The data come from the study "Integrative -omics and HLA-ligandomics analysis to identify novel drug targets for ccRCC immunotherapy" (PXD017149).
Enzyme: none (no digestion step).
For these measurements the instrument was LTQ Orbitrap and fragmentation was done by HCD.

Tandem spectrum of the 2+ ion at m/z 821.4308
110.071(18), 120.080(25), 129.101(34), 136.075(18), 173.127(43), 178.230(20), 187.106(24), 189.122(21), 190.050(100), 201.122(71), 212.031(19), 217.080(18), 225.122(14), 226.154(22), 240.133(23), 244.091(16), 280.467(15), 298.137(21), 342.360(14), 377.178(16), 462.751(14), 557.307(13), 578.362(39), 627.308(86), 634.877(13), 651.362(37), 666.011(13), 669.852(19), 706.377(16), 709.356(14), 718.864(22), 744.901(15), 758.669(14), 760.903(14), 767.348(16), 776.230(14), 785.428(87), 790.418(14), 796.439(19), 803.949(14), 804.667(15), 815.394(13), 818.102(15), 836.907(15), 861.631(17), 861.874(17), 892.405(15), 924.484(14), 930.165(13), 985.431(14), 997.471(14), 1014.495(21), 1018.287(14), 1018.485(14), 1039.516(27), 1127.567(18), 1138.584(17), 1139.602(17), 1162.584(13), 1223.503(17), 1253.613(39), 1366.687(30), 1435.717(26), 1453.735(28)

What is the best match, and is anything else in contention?
- (pyro)-QKPKISMQDVDLSLG [99%]

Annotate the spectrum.
627.31 b11 2+
578.36 b5
1253.61 b11
1366.69 b12
1453.74 b13
1039.52 b9
1435.72 b13-H2O
240.13 b2
189.12 y2
796.44 b7
1138.58 b10
1139.60 b10 isotope
924.48 b8
462.75 b8 2+
557.31 internal PKISM

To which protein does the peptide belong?
Neuroblast differentiation-associated protein AHNAK (AHNAK, Q09666), residues 496 to 510.

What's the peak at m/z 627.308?
m/z 627.308: b11 2+, the first 11 residues (QKPKISMQDVD), charge 2+.

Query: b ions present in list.
b2, b5, b7, b8, b9, b10, b11, b12 and b13.